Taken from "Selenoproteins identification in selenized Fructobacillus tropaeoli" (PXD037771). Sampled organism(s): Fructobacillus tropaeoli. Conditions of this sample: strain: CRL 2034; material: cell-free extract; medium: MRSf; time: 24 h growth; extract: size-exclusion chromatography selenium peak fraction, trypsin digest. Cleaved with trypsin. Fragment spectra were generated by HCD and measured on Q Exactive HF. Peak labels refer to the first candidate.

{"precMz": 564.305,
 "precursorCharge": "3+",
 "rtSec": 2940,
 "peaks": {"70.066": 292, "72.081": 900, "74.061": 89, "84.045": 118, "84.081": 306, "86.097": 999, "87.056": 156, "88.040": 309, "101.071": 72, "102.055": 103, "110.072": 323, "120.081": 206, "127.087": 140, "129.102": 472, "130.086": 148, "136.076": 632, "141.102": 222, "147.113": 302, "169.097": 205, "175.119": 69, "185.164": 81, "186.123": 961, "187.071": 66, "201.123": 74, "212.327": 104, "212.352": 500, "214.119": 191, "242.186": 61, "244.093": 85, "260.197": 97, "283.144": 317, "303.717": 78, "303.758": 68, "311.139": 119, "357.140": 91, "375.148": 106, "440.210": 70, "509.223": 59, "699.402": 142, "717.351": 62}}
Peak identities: y1 +K 147.11 | y1²⁺ 74.06 | y2 +L 260.20 | y6 699.40 | b2 +NV 214.12 | y1-H2O 129.10 | y1-NH3 130.09 | y2-H2O 242.19 | a1 87.06 | a2 186.12 | NE internal 244.09 | P immonium 70.07 | V immonium 72.08 | E-H2O immonium 84.05 | K-NH3 immonium 84.08 | L/I immonium 86.10 | D immonium 88.04 | E immonium 102.06 | Y immonium 136.08
Plausible peptides:
  NVGTDTIKYPVNELK [90%]
Modified residues: none
Cleavages seen: 4 of 14
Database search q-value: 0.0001
Residues the ladder does not order: N1-V2, G3-Y9, P10-E13